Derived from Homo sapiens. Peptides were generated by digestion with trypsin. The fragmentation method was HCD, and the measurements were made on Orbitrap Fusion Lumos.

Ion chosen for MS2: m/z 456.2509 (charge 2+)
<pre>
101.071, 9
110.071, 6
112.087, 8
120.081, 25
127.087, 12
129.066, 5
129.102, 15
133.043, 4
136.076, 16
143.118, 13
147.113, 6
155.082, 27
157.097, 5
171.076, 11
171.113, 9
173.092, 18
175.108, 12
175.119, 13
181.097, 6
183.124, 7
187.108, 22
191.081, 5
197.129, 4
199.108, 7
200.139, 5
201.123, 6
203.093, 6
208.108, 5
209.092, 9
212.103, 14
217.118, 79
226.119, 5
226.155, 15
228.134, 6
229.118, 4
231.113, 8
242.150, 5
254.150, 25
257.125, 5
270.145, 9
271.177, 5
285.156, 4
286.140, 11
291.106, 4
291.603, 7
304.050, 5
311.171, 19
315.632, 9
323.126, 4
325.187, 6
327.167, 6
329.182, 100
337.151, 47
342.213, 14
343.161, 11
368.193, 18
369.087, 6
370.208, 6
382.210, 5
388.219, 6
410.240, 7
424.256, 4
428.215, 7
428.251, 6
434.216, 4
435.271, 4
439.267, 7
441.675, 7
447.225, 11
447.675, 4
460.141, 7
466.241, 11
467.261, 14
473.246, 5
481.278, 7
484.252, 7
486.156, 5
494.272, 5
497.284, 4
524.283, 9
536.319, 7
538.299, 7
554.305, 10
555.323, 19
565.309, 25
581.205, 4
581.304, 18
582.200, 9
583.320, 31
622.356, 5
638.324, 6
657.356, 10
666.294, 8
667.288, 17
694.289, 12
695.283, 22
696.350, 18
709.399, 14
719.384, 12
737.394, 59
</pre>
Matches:
  AGAGLGGVPGVG (99%)
Mods: none | Molecular formula: C39H66N12O13 | Theoretical neutral mass: 910.4872 Da | Error: +0.0 ppm | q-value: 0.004 | Protein match: Elastin (ELN, P15502) | Precursor neutral mass: 910.487 Da | Order taken from the database: A1-G2, A3-G4, P9-G10, V11-G12
Peaks accounted for:
101.071  a2
129.066  b2
157.097  y2-H2O
175.108  y2
228.134  internal GLG
242.150  internal AGL
254.150  internal GVP
257.125  b4
285.156  internal GLGG
311.171  y4-H2O
329.182  y4
342.213  a5
370.208  b5
428.251  y5
466.241  b7-H2O
484.252  b7
555.323  a8
565.309  b8-H2O
583.320  b8
709.399  a10
719.384  b10-H2O
737.394  b10